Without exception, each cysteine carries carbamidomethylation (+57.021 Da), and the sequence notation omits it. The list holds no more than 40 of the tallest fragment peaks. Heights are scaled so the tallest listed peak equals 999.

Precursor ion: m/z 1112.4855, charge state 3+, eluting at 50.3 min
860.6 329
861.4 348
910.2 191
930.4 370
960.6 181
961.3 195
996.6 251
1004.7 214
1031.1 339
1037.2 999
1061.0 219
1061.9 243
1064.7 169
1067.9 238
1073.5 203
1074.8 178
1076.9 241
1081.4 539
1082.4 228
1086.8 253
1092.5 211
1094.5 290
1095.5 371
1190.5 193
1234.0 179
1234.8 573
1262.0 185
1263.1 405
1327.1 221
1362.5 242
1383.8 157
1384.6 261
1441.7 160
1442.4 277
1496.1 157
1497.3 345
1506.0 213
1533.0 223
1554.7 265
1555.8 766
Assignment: unassigned

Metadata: Digestion: trypsin. Fragmented using CID. Expect fragment mass errors of up to 0.5 m/z.